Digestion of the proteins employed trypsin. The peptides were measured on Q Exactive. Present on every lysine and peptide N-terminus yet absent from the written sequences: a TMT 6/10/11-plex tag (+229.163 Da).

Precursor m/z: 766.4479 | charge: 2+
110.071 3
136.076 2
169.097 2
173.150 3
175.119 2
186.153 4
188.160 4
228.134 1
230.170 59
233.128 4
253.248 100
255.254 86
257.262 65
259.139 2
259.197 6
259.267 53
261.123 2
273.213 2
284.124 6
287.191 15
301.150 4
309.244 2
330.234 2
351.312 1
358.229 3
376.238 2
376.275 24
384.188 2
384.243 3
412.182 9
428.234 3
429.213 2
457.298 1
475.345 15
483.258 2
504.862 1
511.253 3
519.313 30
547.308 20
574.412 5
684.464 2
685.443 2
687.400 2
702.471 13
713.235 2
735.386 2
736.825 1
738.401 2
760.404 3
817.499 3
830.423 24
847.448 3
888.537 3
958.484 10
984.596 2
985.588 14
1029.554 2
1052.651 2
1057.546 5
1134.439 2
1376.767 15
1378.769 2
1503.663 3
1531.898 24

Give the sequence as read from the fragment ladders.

The neutral mass calculated from the precursor m/z 766.4479 and charge 2+ is 1530.881 Da.

y series, read from the C-terminus, beginning at water plus a proton (19.018):
y1 376.275: +357.257 = K(+229.16)
y2 475.345: +99.070 = V
y3 574.412: +99.067 = V
y4 702.471: +128.059 = Q
y5 817.499: +115.028 = D
y6 888.537: +71.038 = A
y7 985.588: +97.051 = P
From the last y ion to the intact peptide (MH+): 546.30 = possibly M + W, after taking off the terminal +229.16 (order not shown)

Reading the b ions from the N-terminus, with a proton (1.007) as the start:
b1 287.191: +286.184 = G with the terminal +229.16
b2 384.243: +97.052 = P
b3 547.308: +163.065 = Y
b ion 830.423: +283.115 = possibly P + W (order not shown)
b ion 958.484: +128.061 = Q
b ion 1057.546: +99.062 = V
Delta (MH+ - H2O - last b): 456.33 = possibly K(+229.16) + V (order not shown)

The matching sequence is GPYPADQVVK, which has a calculated mass of 1530.881 Da.

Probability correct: 99%
Assigned peaks: immonium Y (136.076); cleaved tag (230.170); a1 (259.197); internal-PAD (284.124); b1 (287.191); y1 (376.275); b2 (384.243); internal-PADQ (412.182); internal-PYPA (429.213); y2 (475.345); internal-PADQV (511.253); a3 (519.313); b3 (547.308); y3 (574.412); y4-H2O (684.464); y4-NH3 (685.443); y4 (702.471); y5 (817.499); b6 (830.423); y6 (888.537); b7 (958.484); y7 (985.588); a8 (1029.554); b8 (1057.546)